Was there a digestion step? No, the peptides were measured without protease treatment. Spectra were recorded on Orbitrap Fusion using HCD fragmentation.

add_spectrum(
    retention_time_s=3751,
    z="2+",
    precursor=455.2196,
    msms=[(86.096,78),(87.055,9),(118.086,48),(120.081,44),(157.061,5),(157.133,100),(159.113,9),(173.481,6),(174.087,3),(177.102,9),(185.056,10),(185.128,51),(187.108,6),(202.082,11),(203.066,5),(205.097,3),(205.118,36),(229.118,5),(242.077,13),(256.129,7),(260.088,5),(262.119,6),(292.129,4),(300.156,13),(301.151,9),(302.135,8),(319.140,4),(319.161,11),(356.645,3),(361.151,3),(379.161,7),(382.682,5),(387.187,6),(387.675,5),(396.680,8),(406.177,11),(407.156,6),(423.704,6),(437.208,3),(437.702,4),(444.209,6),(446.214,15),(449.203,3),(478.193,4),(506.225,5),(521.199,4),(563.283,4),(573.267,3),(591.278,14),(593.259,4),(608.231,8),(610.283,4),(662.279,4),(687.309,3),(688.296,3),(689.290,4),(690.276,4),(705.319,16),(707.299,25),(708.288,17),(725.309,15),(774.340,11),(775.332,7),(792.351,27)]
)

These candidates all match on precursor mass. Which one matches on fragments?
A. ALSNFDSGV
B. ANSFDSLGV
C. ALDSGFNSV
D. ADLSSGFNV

ALDSGFNSV, candidate C.

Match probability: 0.99
Matched peaks:
y1 +V	118.086
y2 +S	205.118
y3 +N	319.161
y6 +SGF	610.283
y7 +D	725.309
b2 +AL	185.128
b3 +D	300.156
b4 +S	387.187
b5 +G	444.209
b6 +F	591.278
b7 +N	705.319
b8 +S	792.351
y2-H2O	187.108
y3-H2O	301.151
y3-NH3	302.135
y4-NH3	449.203
y5-NH3	506.225
y6-NH3	593.259
y7-H2O	707.299
y7-NH3	708.288
b6-H2O	573.267
b7-H2O	687.309
b7-NH3	688.296
b8-H2O	774.340
b8-NH3	775.332
a2	157.133
a6	563.283
p-H2O++	446.214
NS-CO internal	174.087
GF-CO internal	177.102
DS-H2O internal	185.056
NS internal	202.082
DS internal	203.066
GF internal	205.097
LD internal	229.118
DSG-H2O internal	242.077
DSG internal	260.088
FN internal	262.119
SGF internal	292.129
GFN internal	319.140
DSGF internal	407.156
imm. L/I	86.096
imm. N	87.055
imm. F	120.081